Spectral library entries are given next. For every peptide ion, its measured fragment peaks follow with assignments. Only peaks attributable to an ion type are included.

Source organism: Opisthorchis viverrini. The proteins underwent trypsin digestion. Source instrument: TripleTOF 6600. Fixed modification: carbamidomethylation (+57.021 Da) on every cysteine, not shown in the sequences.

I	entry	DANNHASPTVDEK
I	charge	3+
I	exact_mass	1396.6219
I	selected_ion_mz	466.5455
mz         I(rel)     label
159.081    34         a2
187.071    38         b2
258.146    12         y2-H2O
276.154    17         y2
344.673    8          y6²⁺
391.183    6          y3
413.199    13         PTVD internal
460.546    22         precursor-H2O³⁺
490.247    19         y4
492.242    9          y9²⁺
591.309    14         y5
606.303    18         y11²⁺
688.355    37         y6
710.287    9          b7
775.382    10         y7
846.408    10         y8
1097.540   16         y10
1194.538   21         y11-NH3
1211.557   100        y11
Probability correct: 99%

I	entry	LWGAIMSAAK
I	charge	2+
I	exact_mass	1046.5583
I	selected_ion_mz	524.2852
mz         I(rel)     label
129.101    1          y1-H2O
147.116    1          y1
159.091    3          imm(W)
242.150    2          GAI internal
272.174    17         a2
289.197    1          y3
300.172    26         b2
315.148    2          WGA internal
357.193    4          b3
376.214    2          y4
428.226    2          b4
507.266    3          y5
620.346    7          y6
691.384    4          y7
730.397    2          y8-H2O
748.404    100        y8
917.440    4          y9-NH3
934.494    4          y9
1047.567   11         precursor
Probability correct: 99%

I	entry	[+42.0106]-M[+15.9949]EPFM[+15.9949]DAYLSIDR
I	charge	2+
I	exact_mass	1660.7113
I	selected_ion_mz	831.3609
mz         I(rel)     label
190.053    44         b1
319.090    33         b2
403.225    33         y3
490.255    22         y4
563.209    22         b4
603.334    44         y5
672.320    100        y11²⁺
766.393    37         y6
896.323    44         b7
952.446    44         y8
1035.500   31         y9-CH4SO
1099.501   47         y9
1246.611   22         y10
1343.659   45         y11
Probability correct: 99%

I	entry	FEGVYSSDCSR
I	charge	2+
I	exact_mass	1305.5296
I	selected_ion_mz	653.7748
mz         I(rel)     label
120.080    39         imm(F)
249.120    55         a2
262.152    12         y2
277.116    64         b2
334.142    81         b3
405.209    49         a4
433.203    19         b4
711.274    44         y6
874.335    39         y7
973.401    50         y8
1030.424   100        y9
1159.480   22         y10
Probability correct: 99%

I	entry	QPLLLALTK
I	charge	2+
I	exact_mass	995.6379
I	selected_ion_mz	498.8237
mz         I(rel)     label
209.088    18         b2-NH3
248.159    44         y2
361.244    18         y3
432.285    100        y4
435.251    89         b4-NH3
545.373    91         y5
548.343    48         b5-NH3
619.391    30         b6-NH3
658.451    100        y6
731.477    27         b7-H2O
771.531    36         y7
832.524    18         b8-H2O
Probability correct: 99%